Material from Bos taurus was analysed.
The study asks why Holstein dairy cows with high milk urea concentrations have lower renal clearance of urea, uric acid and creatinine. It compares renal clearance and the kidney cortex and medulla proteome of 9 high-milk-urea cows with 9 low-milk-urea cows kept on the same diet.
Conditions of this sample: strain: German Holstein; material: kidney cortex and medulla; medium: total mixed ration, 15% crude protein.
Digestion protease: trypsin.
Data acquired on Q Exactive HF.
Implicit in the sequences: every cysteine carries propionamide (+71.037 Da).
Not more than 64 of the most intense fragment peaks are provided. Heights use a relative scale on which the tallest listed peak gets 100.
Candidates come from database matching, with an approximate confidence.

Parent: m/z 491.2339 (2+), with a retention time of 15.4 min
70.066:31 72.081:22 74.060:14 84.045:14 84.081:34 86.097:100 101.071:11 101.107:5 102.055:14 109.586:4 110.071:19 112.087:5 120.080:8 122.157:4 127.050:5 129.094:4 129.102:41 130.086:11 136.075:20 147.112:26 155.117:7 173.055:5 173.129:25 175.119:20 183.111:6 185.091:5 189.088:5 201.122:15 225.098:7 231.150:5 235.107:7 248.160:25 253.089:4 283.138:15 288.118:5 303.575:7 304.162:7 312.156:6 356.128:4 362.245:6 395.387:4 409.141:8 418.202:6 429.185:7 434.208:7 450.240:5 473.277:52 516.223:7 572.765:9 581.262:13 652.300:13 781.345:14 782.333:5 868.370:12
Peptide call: LSEAYNER 0.99
Molecular formula: C41H64N12O16
Explained intensity: 40%
Bonds covered: 7 of 7
From protein: O-phosphoseryl-tRNA(Sec) selenium transferase (SEPSECS, E1BPY3)
Observed mass: 980.453 Da
Order not shown by the fragments: none
Peak labels: 86.097 is imm L/I, 173.129 is a(2), 175.119 is y(1), 136.075 is imm Y, 201.122 is b(2), 102.055 is imm E, 781.345 is y(6), 84.045 is imm E-H2O, 581.262 is y(4), 652.300 is y(5), 868.370 is y(7), 304.162 is y(2), 418.202 is y(3), 183.111 is b(2)-H2O, 312.156 is b(3)-H2O, 288.118 is internal SEA, 112.087 is imm R-NH3